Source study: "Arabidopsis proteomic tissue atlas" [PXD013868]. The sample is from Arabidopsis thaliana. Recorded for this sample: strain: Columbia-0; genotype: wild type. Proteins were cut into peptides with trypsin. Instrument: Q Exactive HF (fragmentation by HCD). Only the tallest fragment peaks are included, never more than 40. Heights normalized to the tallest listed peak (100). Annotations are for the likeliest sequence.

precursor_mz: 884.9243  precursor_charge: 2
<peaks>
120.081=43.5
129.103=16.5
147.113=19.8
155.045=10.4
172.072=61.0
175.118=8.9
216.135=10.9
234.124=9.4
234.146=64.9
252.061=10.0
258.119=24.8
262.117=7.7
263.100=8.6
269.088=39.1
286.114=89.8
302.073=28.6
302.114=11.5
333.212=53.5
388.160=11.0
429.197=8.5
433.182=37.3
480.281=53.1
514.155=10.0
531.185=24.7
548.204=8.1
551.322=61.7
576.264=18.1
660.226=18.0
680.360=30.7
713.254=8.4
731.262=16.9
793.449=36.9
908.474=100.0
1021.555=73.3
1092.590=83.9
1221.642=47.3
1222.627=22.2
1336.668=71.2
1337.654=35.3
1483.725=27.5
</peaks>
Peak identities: imm. F (120.081), y1-H2O (129.103), y1 (147.113), b2-NH3 (155.045), b2 (172.072), y2-H2O (216.135), NF-CO internal (234.124), y2 (234.146), a3 (258.119), NF internal (262.117), FD internal (263.100), b3-NH3 (269.088), b3 (286.114), y3 (333.212), DEAL internal (429.197), b4 (433.182), y4 (480.281), b5-NH3 (531.185), b5 (548.204), y5 (551.322), b6-NH3 (660.226), y6 (680.360), b7-NH3 (731.262), y7 (793.449), y8 (908.474), y9 (1021.555), y10 (1092.590), y11 (1221.642), y12 (1336.668), y13 (1483.725)
ID: NGNFDEALDLEAFVSK
Est. probability: 99%
Not ruled out: none
Mods: none | Calculated mass: 1767.8315 Da | Observed mass: 1767.834 Da | Residues the ladder does not order: N1-G2